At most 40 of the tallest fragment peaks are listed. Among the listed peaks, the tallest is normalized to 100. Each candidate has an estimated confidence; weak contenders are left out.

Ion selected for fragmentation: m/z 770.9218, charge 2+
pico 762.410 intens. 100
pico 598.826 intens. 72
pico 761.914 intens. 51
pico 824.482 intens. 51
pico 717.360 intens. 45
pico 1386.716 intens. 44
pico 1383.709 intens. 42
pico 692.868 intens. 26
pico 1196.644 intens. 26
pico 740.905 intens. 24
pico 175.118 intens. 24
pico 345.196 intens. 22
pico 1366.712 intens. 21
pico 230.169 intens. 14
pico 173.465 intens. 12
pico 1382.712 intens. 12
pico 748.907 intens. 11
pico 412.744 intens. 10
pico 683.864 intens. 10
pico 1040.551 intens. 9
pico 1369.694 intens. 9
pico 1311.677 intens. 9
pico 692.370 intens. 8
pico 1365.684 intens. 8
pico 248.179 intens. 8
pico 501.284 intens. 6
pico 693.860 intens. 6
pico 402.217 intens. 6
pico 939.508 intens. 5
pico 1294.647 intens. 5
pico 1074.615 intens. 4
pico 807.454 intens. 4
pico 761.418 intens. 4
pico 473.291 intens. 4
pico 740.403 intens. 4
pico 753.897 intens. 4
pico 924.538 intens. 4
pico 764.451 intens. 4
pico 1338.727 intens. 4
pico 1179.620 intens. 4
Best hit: [+229.1629]-DGVTDK[+229.1629]YER
Confidence: firm, 99%
Competing matches: none found
Mods: a TMT 6/10/11-plex tag on the N-terminus and a TMT 6/10/11-plex tag on K6
Formula: C61[13C]8H111N15[15N]2O22
Calculated monoisotopic mass: 1539.8299 Da
Error: -0.5 ppm
Share of listed intensity explained: 67%
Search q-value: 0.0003
Protein: Prohibitin-like protein (CTHT_0041710, G0SAB8)
Position in protein: 410-418
Species: Chaetomium thermophilum
Residues whose order the peaks leave open: Y7-E8
Labelled peaks: y1 175.118; tag ion 230.169; b1 345.196; b2 402.217; y4++ 412.744; a3 473.291; b3 501.284; y8++ 598.826; b8++ 683.864; b5 717.360; prec-H2O++ 761.914; prec-NH3++ 762.410; y4-NH3 807.454; y4 824.482; y5 939.508; y6 1040.551; b6 1074.615; y8-NH3 1179.620; y8 1196.644; a8 1338.727; b8 1366.712

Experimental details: Biological source: Thermochaetoides thermophila. Experimental condition: strain: CGMCC 3.17990; material: mycelium; medium: CCM medium; time: 3 days growth; temperature: 30, 50 and 55 °C mixed in one TMT set; fraction: 8. Digest: trypsin. Instrument used: Q Exactive Plus. Fragmentation used: HCD.